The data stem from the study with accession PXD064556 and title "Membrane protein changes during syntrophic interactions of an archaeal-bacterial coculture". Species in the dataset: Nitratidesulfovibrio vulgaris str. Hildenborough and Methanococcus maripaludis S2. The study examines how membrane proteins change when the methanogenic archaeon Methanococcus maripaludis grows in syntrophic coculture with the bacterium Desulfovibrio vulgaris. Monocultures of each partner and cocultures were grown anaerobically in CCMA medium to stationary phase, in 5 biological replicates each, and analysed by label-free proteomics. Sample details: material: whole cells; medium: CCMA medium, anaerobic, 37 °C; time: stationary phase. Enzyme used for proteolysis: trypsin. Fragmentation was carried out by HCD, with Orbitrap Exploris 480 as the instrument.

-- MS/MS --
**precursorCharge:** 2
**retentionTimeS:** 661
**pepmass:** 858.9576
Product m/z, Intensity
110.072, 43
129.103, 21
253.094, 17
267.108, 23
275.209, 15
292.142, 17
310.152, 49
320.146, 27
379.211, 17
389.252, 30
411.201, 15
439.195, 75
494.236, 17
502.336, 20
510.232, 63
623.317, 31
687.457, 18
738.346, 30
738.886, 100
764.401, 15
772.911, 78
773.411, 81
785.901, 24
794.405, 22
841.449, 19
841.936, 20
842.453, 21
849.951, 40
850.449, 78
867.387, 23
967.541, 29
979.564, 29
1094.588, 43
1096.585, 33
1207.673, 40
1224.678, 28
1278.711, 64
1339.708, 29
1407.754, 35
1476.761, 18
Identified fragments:
  275.209 y2
  389.252 y3
  502.336 y4
  687.457 y6
  979.564 y8
  1094.588 y9
  1207.673 y10
  1278.711 y11
  1407.754 y12
  772.911 y13++
  310.152 b3
  439.195 b4
  510.232 b5
  623.317 b6
  738.346 b7
  867.387 b8
  785.901 b14++
  129.103 y1-H2O
  764.401 y13-NH3++
  292.142 b3-H2O
  411.201 a4
  849.951 precursor-H2O++
  267.108 internal HE
  110.072 immonium H
  773.411 y13++ 13C
  850.449 precursor-H2O++ 13C
Peptide candidates: {"ATHEALDEYGKINKK": "99%"}
Calculated mass: 1715.8842 Da
Explained intensity: 72%
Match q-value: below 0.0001
Protein's organism: Nitratidesulfovibrio vulgaris
Neutral mass: 1715.901 Da
Residues the ladder does not order: A1-T2, G10-K11